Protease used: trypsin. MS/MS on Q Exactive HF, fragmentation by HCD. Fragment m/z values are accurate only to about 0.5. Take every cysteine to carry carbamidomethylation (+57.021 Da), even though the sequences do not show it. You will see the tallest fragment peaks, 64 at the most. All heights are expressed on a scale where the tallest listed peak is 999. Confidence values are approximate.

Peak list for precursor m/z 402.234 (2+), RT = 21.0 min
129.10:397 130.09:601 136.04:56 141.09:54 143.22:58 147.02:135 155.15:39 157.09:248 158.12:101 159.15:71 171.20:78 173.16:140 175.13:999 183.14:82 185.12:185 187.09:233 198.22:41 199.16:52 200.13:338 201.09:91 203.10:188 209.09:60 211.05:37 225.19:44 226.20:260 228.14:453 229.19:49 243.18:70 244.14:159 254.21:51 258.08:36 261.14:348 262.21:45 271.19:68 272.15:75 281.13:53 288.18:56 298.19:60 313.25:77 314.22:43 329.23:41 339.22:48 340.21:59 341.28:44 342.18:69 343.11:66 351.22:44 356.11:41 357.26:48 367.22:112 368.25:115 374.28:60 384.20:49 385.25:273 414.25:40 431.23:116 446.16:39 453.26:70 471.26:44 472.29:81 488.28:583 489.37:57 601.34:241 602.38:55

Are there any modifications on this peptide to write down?
None to report.

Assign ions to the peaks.
129.10 (y(1)-H2O) | 130.09 (y(1)-NH3) | 147.02 (y(1)) | 175.13 (a(2)) | 185.12 (b(2)-H2O) | 203.10 (b(2)) | 244.14 (y(2)-NH3) | 261.14 (y(2)) | 288.18 (a(3)) | 298.19 (b(3)-H2O) | 374.28 (y(3)) | 414.25 (y(4)-NH3) | 431.23 (y(4)) | 471.26 (y(5)-NH3) | 488.28 (y(5)) | 489.37 (y(5) isotope) | 601.34 (y(6)) | 602.38 (y(6) isotope)

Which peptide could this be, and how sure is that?
TTIGGLNK [99%]

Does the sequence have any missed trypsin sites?
None present.

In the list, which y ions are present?
y1, y2, y3, y4, y5 and y6.

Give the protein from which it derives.
Microtubule-associated protein 4 (MAP4, P27816), residues 731 to 738.